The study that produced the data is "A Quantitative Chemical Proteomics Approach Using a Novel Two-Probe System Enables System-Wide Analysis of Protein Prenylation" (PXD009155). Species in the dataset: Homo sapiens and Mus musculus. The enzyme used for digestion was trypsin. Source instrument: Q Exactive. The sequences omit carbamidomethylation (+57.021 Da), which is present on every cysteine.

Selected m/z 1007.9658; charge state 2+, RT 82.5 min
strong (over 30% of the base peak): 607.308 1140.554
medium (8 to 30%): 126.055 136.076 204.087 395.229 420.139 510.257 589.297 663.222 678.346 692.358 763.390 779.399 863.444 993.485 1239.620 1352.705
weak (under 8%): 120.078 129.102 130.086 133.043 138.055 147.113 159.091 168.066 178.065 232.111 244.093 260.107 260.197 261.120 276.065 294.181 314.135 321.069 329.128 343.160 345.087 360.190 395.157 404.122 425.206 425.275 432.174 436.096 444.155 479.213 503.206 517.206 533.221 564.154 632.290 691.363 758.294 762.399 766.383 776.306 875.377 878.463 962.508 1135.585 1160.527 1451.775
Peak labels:
y1+	147.113
y2+	294.181
y3+	395.229
y4+	510.257
y5+	607.308
y6+	678.346
y7+	779.399
y8+	878.463
y9+	993.485
y10+	1140.554
y11+	1239.620
y12+	1352.705
y13+	1451.775
b3+	244.093
b4+	404.122
b5+	564.154
b6+	663.222
b7+	776.306
b8+	875.377
y1-H2O+	129.102
y1-NH3+	130.086
y5-H2O+	589.297
b7-H2O+	758.294
internal-CV-CO	232.111
internal-CV	260.107
internal-DC	276.065
internal-PN(+0.98)T	314.135
internal-CC	321.069
internal-CCV	420.139
internal-DCC	436.096
internal-CCVL	533.221
Imm-C(cam)	133.043
Match: GADCCVLVFDVTAPN(+0.98)TFK
Posterior probability: 99%
Mods: deamidation on N15
Mass error: -0.3 ppm
Matched intensity: 71%
Cleavages seen: 15 of 17
Order not shown by the fragments: G1-D3